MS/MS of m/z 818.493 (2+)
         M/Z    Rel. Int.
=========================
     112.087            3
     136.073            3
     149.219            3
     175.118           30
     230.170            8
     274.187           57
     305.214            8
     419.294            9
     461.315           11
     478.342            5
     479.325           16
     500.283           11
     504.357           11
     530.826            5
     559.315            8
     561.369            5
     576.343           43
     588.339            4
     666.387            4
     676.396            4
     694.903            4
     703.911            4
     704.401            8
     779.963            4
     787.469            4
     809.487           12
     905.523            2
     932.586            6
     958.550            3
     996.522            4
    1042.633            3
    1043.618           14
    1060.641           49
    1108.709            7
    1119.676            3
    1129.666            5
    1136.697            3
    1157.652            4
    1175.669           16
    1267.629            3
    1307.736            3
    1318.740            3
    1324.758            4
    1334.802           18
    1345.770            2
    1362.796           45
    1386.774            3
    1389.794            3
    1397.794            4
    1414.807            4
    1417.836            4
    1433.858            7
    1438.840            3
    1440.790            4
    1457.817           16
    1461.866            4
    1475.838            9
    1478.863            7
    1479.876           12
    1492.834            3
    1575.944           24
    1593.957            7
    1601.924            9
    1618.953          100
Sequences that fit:
1. [+304.2071]-RN[+0.9840]QK[+304.2071]PEVR [99%]
Modifications: a TMTpro tag on the N-terminus, deamidation on N2 and a TMTpro tag on K4
Formula: C58[13C]14H124N18[15N]4O20
Matched intensity: 54%
Cleavages seen: 6 of 7
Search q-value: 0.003
Protein match: Large ribosomal subunit protein eL24 (Rpl24, Q8BP67)
Location: 94-101
Measured neutral mass: 1634.971 Da
Fragment matches:
112.087,immonium R-NH3
175.118,y1
274.187,y2
305.214,cleaved tag
461.315,b1
500.283,y4
530.826,y6 2+
559.315,b2-NH3
561.369,int. QK[+304.2071]
576.343,b2
588.339,y7 2+
676.396,int. N[+0.9840]QK[+304.2071]
704.401,b3
809.487,p-H2O 2+
932.586,y5
1042.633,y6-H2O
1043.618,y6-NH3
1060.641,y6
1108.709,a4
1119.676,b4-NH3
1136.697,b4
1157.652,y7-H2O
1175.669,y7
1334.802,a6
1345.770,b6-NH3
1362.796,b6
1461.866,b7

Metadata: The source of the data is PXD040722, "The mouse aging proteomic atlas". The sample was obtained from Mus musculus. The sample: strain: C57BL/6J; genotype: wild type; mixed in run: ages 6, 15, 24 and 30 months. The proteins had been digested by trypsin. Instrument = Orbitrap Fusion Lumos.